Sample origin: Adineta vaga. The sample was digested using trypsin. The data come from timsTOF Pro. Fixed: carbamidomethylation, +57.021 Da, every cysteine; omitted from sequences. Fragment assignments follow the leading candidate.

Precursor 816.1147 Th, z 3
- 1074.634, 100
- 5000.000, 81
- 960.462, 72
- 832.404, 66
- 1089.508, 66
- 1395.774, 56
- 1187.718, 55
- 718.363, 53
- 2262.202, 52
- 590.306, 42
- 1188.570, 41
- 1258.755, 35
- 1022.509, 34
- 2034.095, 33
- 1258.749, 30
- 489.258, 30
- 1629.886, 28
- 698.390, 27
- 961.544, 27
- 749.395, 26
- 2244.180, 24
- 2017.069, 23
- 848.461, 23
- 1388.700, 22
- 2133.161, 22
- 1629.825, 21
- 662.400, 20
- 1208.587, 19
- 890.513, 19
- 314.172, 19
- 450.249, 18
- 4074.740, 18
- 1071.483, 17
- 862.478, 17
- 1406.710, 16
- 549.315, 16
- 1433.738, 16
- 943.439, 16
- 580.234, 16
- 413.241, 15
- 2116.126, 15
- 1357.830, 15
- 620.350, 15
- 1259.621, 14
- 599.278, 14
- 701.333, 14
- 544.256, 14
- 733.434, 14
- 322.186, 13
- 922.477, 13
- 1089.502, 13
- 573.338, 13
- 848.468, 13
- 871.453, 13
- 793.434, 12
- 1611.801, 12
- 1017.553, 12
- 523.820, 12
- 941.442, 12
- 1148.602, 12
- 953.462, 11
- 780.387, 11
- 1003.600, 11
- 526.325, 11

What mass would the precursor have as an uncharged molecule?
2445.322 Da, which is the difference m/z − 1.00728 multiplied by 3.

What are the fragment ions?
314.172 b3, 413.241 b4, 489.258 y3, 526.325 b5, 544.256 internal QTWQ, 590.306 y4, 701.333 y5-NH3, 718.363 y5, 832.404 y6, 848.461 b8, 943.439 y7-NH3, 960.462 y7, 961.544 b9, 1017.553 y17(2+), 1074.634 b10, 1089.508 y8, 1187.718 b11, 1188.570 y9, 1258.749 b12, 1259.621 y10, 1357.830 b13, 2017.069 y17-NH3, 2034.095 y17, 2116.126 y18-NH3, 2133.161 y18, 2244.180 y19-H2O, 2262.202 y19

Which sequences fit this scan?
{"AIEVLANHLLLAVEQNQTWQR": "confident, 99%"}

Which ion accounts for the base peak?
The signal at m/z 1074.634 corresponds to b10, namely the first 10 residues (AIEVLANHLL), charge 1+.

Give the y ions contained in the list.
y3, y4, y5, y6, y7, y8, y9, y10, y17, y18 and y19.